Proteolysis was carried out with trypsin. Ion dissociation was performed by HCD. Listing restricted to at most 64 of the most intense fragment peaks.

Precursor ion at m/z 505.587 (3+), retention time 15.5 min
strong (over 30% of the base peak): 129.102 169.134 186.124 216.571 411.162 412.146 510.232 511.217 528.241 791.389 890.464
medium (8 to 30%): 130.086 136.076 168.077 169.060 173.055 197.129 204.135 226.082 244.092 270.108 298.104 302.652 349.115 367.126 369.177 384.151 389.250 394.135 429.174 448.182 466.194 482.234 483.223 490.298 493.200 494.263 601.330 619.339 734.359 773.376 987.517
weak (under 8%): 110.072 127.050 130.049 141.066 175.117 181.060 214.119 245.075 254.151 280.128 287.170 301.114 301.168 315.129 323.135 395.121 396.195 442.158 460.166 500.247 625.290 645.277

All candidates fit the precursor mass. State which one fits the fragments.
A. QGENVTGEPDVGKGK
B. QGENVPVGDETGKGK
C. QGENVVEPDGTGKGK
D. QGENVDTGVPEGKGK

Candidate B, QGENVPVGDETGKGK. Matched b and y ion counts: 7 for A, 14 for B, 8 for C and 7 for D.

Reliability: 0.99
Annotated peaks: y1-H2O at 129.102, y1-NH3 at 130.086, b2-H2O at 168.077, b2-NH3 at 169.060, int(VP-CO) at 169.134, int(GD) at 173.055, y2-H2O at 186.124, int(VP) at 197.129, y2 at 204.135, int(NV) at 214.119, int(EN-H2O) at 226.082, int(EN) at 244.092, int(DE) at 245.075, int(PVG) at 254.151, int(TGK) at 287.170, b3-NH3 at 298.104, int(GEN) at 301.114, y6-H2O^2 at 301.168, b3 at 315.129, int(PVGD) at 369.177, y4 at 389.250, y8^2 at 396.195, b4-H2O at 411.162, b4-NH3 at 412.146, b4 at 429.174, y5 at 490.298, y10^2 at 494.263, a5 at 500.247, b5-H2O at 510.232, b5-NH3 at 511.217, b5 at 528.241, y6-H2O at 601.330, y6 at 619.339, b6 at 625.290, y7 at 734.359, y8-H2O at 773.376, y8 at 791.389, y9 at 890.464, y10 at 987.517